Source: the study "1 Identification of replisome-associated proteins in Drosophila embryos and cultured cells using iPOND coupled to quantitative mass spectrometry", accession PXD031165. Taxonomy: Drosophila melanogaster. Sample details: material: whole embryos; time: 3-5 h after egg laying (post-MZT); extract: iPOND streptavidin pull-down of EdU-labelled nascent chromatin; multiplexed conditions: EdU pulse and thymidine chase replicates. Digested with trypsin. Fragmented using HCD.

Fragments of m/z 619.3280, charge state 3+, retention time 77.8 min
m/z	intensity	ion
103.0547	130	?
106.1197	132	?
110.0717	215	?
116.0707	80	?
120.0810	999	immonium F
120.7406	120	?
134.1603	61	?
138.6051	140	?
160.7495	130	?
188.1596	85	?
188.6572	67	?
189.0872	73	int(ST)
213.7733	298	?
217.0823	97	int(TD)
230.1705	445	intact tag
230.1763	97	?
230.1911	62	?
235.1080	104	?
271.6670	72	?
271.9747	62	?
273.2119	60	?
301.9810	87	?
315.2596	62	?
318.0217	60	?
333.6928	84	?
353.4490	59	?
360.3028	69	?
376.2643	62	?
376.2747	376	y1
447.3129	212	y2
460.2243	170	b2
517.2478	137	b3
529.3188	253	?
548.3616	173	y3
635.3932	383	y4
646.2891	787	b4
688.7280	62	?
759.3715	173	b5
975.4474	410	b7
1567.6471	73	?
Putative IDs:
- [+229.1629]-DDGELTDFVSTAK[+229.1629]: 99%
Chemical formula: C75[13C]8H132N16[15N]2O29 | Monoisotopic mass: 1854.9617 Da | Precursor mass error: +0.3 ppm | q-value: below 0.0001 | Organism: Drosophila melanogaster | Measured neutral mass: 1854.962 Da | Order not shown by the fragments: D1-D2, T6-D7, F8-V9